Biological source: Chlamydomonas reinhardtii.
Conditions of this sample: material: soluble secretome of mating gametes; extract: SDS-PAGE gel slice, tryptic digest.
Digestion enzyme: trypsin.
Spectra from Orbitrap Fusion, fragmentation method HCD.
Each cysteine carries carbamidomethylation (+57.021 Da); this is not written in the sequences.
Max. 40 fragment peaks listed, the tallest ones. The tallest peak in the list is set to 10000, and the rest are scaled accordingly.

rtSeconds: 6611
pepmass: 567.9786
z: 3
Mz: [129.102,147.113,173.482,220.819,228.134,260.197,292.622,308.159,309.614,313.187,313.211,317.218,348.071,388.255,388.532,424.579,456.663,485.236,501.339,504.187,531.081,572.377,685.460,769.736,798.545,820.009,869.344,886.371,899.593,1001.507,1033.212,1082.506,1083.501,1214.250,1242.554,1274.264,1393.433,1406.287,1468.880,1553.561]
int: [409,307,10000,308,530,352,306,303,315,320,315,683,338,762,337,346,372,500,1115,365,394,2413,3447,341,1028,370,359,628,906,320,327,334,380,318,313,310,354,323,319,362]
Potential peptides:
- LNEGACSATLLALAGLK | 99%
Modified residues: only the fixed ones
Intensity explained: 42%
From protein: Porphobilinogen deaminase, chloroplastic (CHLRE_16g663900v5, A8JFB1)
Protein positions: 200-216
Order not fixed by the main ion series: L1-N2, E3-A5, C6-A8
Peak annotations:
  129.102 y(1)-H2O
  147.113 y(1)
  228.134 b(2)
  260.197 y(2)
  313.187 internal ALAG
  317.218 y(3)
  388.255 y(4)
  485.236 b(5)
  501.339 y(5)
  572.377 y(6)
  685.460 y(7)
  798.545 y(8)
  886.371 b(9)-H2O
  899.593 y(9)